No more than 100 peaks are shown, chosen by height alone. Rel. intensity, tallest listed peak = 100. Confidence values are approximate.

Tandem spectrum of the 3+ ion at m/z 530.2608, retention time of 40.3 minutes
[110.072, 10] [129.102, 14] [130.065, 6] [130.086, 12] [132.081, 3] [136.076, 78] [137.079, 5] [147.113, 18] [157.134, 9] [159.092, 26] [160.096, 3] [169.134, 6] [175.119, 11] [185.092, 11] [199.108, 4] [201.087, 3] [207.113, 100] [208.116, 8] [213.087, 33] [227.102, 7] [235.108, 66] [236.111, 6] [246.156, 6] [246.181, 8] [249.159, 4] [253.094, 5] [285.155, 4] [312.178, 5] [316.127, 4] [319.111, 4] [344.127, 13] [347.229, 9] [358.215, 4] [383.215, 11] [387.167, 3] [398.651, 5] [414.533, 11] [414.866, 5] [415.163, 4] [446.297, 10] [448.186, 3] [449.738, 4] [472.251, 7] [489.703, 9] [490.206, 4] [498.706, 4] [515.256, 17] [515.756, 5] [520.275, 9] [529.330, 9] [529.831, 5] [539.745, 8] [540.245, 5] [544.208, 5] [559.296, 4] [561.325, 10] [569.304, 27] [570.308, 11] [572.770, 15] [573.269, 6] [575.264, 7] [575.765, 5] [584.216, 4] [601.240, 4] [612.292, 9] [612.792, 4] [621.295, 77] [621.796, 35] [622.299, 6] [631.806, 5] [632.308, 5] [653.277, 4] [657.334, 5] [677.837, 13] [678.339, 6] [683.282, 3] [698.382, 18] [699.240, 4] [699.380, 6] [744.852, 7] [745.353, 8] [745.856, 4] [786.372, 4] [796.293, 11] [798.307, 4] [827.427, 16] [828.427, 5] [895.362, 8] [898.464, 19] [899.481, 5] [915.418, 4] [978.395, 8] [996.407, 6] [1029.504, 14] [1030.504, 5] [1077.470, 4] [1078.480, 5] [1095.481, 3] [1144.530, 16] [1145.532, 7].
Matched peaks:
147.113 y1
246.181 y2
347.229 y3
446.297 y4
561.325 y5
698.382 y6
827.427 y7
898.464 y8
449.738 y8 2+
1029.504 y9
515.256 y9 2+
1144.530 y10
572.770 y10 2+
621.295 y11 2+
414.533 y11 3+
677.837 y12 2+
235.108 b2
129.102 y1-H2O
130.086 y1-NH3
612.292 y11-H2O 2+
207.113 a2
185.092 int PD-CO
201.087 int AE
213.087 int PD
253.094 int HD
344.127 int PDM
415.163 int PDMA
544.208 int PDMAE
110.072 H immonium
136.076 Y immonium
137.079 Y immonium isotope
208.116 a2 isotope
236.111 b2 isotope
414.866 y11 3+ isotope
515.756 y9 2+ isotope
573.269 y10 2+ isotope
612.792 y11-H2O 2+ isotope
621.796 y11 2+ isotope
622.299 y11 2+ 2nd isotope
678.339 y12 2+ isotope
699.380 y6 isotope
828.427 y7 isotope
1030.504 y9 isotope
1145.532 y10 isotope
Likeliest peptide: AYLPDMAEHDVTVK (prob. 99%)
PTMs: none
Chemical formula: C70H109N17O23S
Mass error: +0.2 ppm
From protein: Xaa-Arg dipeptidase (PM20D2, Q8IYS1)
Measured neutral mass: 1587.761 Da
Residues whose order the peaks leave open: A1-Y2

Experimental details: Taxonomy: Homo sapiens. Ion dissociation was performed by HCD.